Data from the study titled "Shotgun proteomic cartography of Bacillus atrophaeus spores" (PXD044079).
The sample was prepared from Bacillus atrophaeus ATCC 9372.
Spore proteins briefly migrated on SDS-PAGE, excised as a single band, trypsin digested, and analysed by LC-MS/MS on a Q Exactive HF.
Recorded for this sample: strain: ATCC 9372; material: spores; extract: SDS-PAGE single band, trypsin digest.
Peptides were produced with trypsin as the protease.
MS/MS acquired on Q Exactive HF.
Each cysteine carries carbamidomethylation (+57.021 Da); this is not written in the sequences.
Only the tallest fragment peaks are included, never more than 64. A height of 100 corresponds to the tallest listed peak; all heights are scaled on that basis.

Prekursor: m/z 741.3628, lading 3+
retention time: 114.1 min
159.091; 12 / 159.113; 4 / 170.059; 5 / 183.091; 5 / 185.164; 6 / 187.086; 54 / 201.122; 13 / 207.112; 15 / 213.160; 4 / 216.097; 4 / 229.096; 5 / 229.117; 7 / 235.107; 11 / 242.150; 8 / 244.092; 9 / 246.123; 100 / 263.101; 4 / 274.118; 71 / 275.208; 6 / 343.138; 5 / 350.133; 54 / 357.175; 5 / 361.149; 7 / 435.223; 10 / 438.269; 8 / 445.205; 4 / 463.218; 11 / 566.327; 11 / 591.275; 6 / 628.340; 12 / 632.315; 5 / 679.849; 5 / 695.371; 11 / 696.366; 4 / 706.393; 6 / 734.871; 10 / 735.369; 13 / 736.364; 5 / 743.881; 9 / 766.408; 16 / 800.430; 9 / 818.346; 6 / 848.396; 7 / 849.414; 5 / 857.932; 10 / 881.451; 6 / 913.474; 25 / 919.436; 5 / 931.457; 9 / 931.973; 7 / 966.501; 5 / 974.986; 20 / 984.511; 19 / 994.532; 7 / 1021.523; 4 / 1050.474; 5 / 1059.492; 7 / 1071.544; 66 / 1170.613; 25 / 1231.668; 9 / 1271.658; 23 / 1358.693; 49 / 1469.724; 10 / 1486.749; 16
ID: SWSFDIQSTVSAFAEQYKK
Match confidence: 0.99
Mods: none
Elemental formula: C102H148N24O32
Mass error: -1.2 ppm
Bond coverage: 15 of 18
Source protein: NH(3)-dependent NAD(+) synthetase (nadE, A0ABN3ZMI8)
Location: 103-121
Neutral mass: 2221.067 Da
Ions assigned:
159.091; 12 [Imm-W] / 159.113; 4 [?] / 170.059; 5 [?] / 183.091; 5 [?] / 185.164; 6 [?] / 187.086; 54 [?] / 201.122; 13 [int. TV] / 207.112; 15 [int. SF-CO] / 213.160; 4 [?] / 216.097; 4 [int. QS] / 229.096; 5 [?] / 229.117; 7 [int. DI] / 235.107; 11 [int. SF] / 242.150; 8 [int. IQ] / 244.092; 9 [?] / 246.123; 100 [a2] / 263.101; 4 [int. FD] / 274.118; 71 [b2] / 275.208; 6 [y2] / 343.138; 5 [b3-H2O] / 350.133; 54 [int. SFD] / 357.175; 5 [int. DIQ] / 361.149; 7 [b3] / 435.223; 10 [?] / 438.269; 8 [y3] / 445.205; 4 [?] / 463.218; 11 [int. SFDI] / 566.327; 11 [y4] / 591.275; 6 [?] / 628.340; 12 [?] / 632.315; 5 [?] / 679.849; 5 [y12++] / 695.371; 11 [y5] / 696.366; 4 [?] / 706.393; 6 [?] / 734.871; 10 [y13-H2O++] / 735.369; 13 [y13-H2O++ M+1] / 736.364; 5 [?] / 743.881; 9 [y13++] / 766.408; 16 [y6] / 800.430; 9 [?] / 818.346; 6 [?] / 848.396; 7 [?] / 849.414; 5 [y15-NH3++] / 857.932; 10 [y15++] / 881.451; 6 [?] / 913.474; 25 [y7] / 919.436; 5 [?] / 931.457; 9 [y16++] / 931.973; 7 [?] / 966.501; 5 [y8-H2O] / 974.986; 20 [y17++] / 984.511; 19 [y8] / 994.532; 7 [?] / 1021.523; 4 [?] / 1050.474; 5 [?] / 1059.492; 7 [?] / 1071.544; 66 [y9] / 1170.613; 25 [y10] / 1231.668; 9 [?] / 1271.658; 23 [y11] / 1358.693; 49 [y12] / 1469.724; 10 [y13-NH3] / 1486.749; 16 [y13]